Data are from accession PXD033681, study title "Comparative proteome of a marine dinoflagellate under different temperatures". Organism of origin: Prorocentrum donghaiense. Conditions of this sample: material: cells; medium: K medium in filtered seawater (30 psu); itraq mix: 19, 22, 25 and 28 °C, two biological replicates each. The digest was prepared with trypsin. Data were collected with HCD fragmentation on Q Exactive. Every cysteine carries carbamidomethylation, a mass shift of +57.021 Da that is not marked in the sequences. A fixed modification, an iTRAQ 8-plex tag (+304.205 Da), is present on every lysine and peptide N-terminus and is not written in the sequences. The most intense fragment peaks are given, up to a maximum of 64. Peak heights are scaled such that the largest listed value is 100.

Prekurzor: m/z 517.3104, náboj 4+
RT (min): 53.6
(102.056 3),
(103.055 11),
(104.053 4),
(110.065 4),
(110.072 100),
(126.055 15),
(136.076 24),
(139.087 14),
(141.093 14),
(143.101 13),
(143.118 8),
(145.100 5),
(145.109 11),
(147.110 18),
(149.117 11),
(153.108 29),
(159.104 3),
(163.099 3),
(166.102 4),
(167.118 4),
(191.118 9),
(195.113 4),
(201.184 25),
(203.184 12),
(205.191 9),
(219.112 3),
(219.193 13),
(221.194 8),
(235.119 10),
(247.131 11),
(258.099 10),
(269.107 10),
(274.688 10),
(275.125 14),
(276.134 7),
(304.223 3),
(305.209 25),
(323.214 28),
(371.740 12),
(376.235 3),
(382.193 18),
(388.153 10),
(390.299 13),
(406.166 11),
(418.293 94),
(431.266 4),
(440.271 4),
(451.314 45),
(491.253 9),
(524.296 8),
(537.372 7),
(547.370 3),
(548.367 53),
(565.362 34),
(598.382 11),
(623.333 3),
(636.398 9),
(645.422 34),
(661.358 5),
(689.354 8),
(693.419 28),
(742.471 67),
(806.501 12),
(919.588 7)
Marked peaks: y1 +K = 451.314, y2 +P = 548.367, y2++ = 274.688, y3 +P = 645.422, y3++ = 323.214, y4 +P = 742.471, y4++ = 371.740, y5++ +H = 440.271, b1 +I = 418.293, b2 +F = 565.362, b3 +A = 636.398, b4 +G = 693.419, b5 +I = 806.501, b6 +I = 919.588, a1 = 390.299, a2 = 537.372, internal-PP-CO = 167.118, internal-FA-CO = 191.118, internal-PP = 195.113, internal-FA = 219.112, internal-HP = 235.119, internal-HH-CO = 247.131, internal-MH = 269.107, internal-HH = 275.125, internal-FAG = 276.134, internal-MHH = 406.166, imm M = 104.053, imm H = 110.072, tag ion = 305.209
Top candidate: IFAGIIMHHPPPK, probability 99%
PTMs: only the fixed ones
Chemical formula: C84[13C]14H156N24[15N]2O20S
Backbone bonds with an ion: 11 of 12
Precursor neutral mass: 2065.212 Da
Residues whose order the peaks leave open: M7-H8